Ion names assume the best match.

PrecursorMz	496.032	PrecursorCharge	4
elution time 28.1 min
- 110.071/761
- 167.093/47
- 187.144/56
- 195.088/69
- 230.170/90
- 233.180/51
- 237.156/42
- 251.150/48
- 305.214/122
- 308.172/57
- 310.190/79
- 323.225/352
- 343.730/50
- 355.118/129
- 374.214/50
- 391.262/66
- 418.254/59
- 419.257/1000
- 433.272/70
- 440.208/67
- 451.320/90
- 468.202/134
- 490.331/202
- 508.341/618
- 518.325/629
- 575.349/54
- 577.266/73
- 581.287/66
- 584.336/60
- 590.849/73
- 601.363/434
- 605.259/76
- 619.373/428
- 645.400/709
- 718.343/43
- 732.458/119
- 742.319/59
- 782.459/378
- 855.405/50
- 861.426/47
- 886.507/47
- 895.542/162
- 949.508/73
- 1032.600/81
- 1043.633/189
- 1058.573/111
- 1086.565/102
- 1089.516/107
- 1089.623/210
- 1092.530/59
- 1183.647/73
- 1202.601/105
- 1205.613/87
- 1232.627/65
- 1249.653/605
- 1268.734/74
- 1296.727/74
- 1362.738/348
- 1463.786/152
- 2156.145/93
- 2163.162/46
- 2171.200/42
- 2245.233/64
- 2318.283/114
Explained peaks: 451.320 is y1 +K(+304.21), 508.341 is y2 +G, 645.400 is y3 +H, 782.459 is y4 +H, 895.542 is y5 +L, 1032.600 is y6 +H, 1089.623 is y7 +G, 1249.653 is y8 +C(+57.02), 1362.738 is y9 +L, 1463.786 is y10 +T, 419.257 is b1 +(+304.21)-N, 518.325 is b2 +V, 619.373 is b3 +T, 732.458 is b4 +L, 949.508 is b6 +C(+57.02)G, 1086.565 is b7 +H, 1232.627 is y8-NH3, 601.363 is b3-H2O, 391.262 is a1, 490.331 is a2, 1058.573 is a7, 167.093 is int(GH-CO), 195.088 is int(GH), 251.150 is int(HL), 308.172 is int(GHL), 355.118 is int(C(+57.02)GH), 468.202 is int(LC(+57.02)GH), 110.071 is imm H, 305.214 is tag ion
Peptide call: (+304.21)-NVTLC(+57.02)GHLHHGK(+304.21)
Match probability: 99%
Chemical formula: C74[13C]14H143N23[15N]4O22S
Matched intensity: 74%
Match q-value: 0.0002
Protein: 116 kDa U5 small nuclear ribonucleoprotein component (Eftud2, F1LM66)
Protein's organism: Rattus norvegicus
Order not fixed by the main ion series: none

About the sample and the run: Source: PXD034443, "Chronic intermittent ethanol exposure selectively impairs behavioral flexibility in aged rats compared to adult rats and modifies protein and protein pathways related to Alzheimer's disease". The material is from Rattus norvegicus. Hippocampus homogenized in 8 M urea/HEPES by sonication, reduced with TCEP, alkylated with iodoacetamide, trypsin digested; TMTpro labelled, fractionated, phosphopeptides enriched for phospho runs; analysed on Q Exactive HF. Recorded for this sample: material: hippocampus; time: aged (70 weeks old at start); tmt mix: ethanol gavage and water gavage rats; fraction: 11. Cleavage enzyme: trypsin. Instrument = Q Exactive HF.